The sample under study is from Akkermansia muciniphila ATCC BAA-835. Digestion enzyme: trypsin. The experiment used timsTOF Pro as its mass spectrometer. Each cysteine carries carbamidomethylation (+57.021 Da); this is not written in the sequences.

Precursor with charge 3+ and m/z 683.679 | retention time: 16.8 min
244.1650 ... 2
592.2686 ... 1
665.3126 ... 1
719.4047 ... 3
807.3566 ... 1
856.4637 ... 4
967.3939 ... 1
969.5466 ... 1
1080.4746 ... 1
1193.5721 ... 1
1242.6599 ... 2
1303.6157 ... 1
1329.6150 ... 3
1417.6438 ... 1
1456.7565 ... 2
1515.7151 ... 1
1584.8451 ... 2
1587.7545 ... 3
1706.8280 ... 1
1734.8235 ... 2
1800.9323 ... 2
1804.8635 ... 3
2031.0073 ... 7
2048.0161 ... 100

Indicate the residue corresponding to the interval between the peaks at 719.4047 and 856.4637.
The spacing of 137.0590 matches histidine (H), whose residue mass is 137.0589.

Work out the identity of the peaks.
y8 (856.4637), y7 (719.4047), b14 (1587.7545), b15 (1734.8235), y13 (1456.7565), y11 (1242.6599), y14 (1584.8451), y2 (244.1650), y16 (1800.9323), b9 (1080.4746), b8 (967.3939), b12 (1417.6438), a15 (1706.8280), y9 (969.5466), b7 (807.3566)

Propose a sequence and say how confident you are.
[-17.0265]-QHTDKVDCLLHSVAFAPK
Reliability: 0.99

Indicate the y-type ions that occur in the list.
y2, y7, y8, y9, y11, y13, y14 and y16.